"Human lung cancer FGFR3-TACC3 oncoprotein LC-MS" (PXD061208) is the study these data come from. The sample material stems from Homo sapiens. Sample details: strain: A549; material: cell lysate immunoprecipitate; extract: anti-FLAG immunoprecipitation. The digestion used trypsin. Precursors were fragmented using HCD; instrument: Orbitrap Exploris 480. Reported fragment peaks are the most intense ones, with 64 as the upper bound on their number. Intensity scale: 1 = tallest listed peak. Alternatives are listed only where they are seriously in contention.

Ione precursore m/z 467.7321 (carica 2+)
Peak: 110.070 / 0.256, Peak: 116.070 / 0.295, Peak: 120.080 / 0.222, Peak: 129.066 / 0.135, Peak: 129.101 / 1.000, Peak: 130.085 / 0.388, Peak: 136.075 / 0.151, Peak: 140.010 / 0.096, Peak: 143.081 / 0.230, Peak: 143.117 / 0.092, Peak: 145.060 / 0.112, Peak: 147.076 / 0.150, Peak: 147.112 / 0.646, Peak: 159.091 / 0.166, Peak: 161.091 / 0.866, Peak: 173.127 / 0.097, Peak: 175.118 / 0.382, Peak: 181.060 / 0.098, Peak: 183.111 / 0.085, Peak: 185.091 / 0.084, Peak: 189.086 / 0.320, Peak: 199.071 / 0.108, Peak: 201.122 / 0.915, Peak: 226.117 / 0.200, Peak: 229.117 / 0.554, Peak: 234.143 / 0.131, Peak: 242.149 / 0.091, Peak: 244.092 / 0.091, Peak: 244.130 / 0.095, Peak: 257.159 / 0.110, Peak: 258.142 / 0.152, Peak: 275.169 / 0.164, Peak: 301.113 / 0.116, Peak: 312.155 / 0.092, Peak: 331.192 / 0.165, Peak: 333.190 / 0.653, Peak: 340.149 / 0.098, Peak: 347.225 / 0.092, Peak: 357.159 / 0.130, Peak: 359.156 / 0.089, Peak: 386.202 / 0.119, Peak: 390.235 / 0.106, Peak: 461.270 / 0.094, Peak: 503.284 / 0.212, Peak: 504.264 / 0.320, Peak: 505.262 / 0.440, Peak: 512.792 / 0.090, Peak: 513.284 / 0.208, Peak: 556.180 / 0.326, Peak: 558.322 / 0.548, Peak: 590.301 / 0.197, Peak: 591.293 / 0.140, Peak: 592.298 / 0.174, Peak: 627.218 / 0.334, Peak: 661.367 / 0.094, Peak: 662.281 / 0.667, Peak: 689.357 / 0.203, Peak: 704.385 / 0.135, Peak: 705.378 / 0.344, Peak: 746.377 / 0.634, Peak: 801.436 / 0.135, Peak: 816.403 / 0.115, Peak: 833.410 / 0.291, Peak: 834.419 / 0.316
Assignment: TSGGEGIWK
Confidence in the match: confident
Competing matches: nothing close
Elemental formula: C41H63N11O14 | Calculated monoisotopic mass: 933.4556 Da | Precursor error: -6.4 ppm | Share of listed intensity explained: 33% | Backbone bonds with an ion: 5 of 8 | Measured neutral mass: 933.450 Da
Assignments:
Peak: 110.070 / 0.256 none, Peak: 116.070 / 0.295 none, Peak: 120.080 / 0.222 none, Peak: 129.066 / 0.135 none, Peak: 129.101 / 1.000 y1-H2O, Peak: 130.085 / 0.388 y1-NH3, Peak: 136.075 / 0.151 none, Peak: 140.010 / 0.096 none, Peak: 143.081 / 0.230 none, Peak: 143.117 / 0.092 none, Peak: 145.060 / 0.112 none, Peak: 147.076 / 0.150 none, Peak: 147.112 / 0.646 y1, Peak: 159.091 / 0.166 imm W, Peak: 161.091 / 0.866 a2, Peak: 173.127 / 0.097 none, Peak: 175.118 / 0.382 none, Peak: 181.060 / 0.098 none, Peak: 183.111 / 0.085 none, Peak: 185.091 / 0.084 none, Peak: 189.086 / 0.320 b2, Peak: 199.071 / 0.108 none, Peak: 201.122 / 0.915 none, Peak: 226.117 / 0.200 none, Peak: 229.117 / 0.554 none, Peak: 234.143 / 0.131 none, Peak: 242.149 / 0.091 none, Peak: 244.092 / 0.091 int GGE, Peak: 244.130 / 0.095 none, Peak: 257.159 / 0.110 none, Peak: 258.142 / 0.152 none, Peak: 275.169 / 0.164 none, Peak: 301.113 / 0.116 int GGEG, Peak: 312.155 / 0.092 none, Peak: 331.192 / 0.165 none, Peak: 333.190 / 0.653 y2, Peak: 340.149 / 0.098 none, Peak: 347.225 / 0.092 none, Peak: 357.159 / 0.130 none, Peak: 359.156 / 0.089 none, Peak: 386.202 / 0.119 none, Peak: 390.235 / 0.106 none, Peak: 461.270 / 0.094 none, Peak: 503.284 / 0.212 none, Peak: 504.264 / 0.320 none, Peak: 505.262 / 0.440 none, Peak: 512.792 / 0.090 none, Peak: 513.284 / 0.208 none, Peak: 556.180 / 0.326 none, Peak: 558.322 / 0.548 none, Peak: 590.301 / 0.197 none, Peak: 591.293 / 0.140 none, Peak: 592.298 / 0.174 none, Peak: 627.218 / 0.334 none, Peak: 661.367 / 0.094 none, Peak: 662.281 / 0.667 none, Peak: 689.357 / 0.203 y6, Peak: 704.385 / 0.135 none, Peak: 705.378 / 0.344 none, Peak: 746.377 / 0.634 y7, Peak: 801.436 / 0.135 none, Peak: 816.403 / 0.115 none, Peak: 833.410 / 0.291 y8, Peak: 834.419 / 0.316 none
Further peaks fit a co-eluting peptide: EDLQLDKPASGVK [z=3] - y4 390.235, y5 461.270, y6 558.322, y8 801.436